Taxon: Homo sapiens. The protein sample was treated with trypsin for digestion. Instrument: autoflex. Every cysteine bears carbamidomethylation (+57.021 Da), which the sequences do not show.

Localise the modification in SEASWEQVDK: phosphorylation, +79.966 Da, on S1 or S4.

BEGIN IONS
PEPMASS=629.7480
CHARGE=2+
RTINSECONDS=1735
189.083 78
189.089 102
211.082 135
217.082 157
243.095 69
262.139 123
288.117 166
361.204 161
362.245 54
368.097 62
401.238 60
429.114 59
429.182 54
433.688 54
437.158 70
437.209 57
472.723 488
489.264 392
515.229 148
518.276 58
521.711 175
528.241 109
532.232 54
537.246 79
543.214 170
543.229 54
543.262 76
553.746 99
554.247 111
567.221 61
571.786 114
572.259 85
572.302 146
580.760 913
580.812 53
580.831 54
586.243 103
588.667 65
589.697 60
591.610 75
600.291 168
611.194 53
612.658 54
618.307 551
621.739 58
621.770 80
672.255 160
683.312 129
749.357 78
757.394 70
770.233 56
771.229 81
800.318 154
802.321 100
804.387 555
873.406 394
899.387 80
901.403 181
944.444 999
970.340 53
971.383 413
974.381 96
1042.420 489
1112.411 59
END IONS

Judged by y8 2+ at 521.711, y7 at 971.383 and y8 at 1042.420, the fit is to S4 and not to S1. Localized to S4: SEAS[Phospho]WEQVDK.

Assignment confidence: 99%
Marked peaks:
- 262.139: y2
- 361.204: y3
- 489.264: y4
- 618.307: y5
- 804.387: y6
- 971.383: y7
- 1042.420: y8
- 521.711: y8 2+
- 586.243: y9 2+
- 217.082: b2
- 288.117: b3
- 770.233: b6
- 600.291: y5-H2O
- 873.406: y7-H3PO4
- 437.209: y7-H3PO4 2+
- 944.444: y8-H3PO4
- 472.723: y8-H3PO4 2+
- 537.246: y9-H3PO4 2+
- 543.214: b5-H3PO4
- 672.255: b6-H3PO4
- 800.318: b7-H3PO4
- 899.387: b8-H3PO4
- 189.089: a2
- 580.760: precursor-H3PO4 2+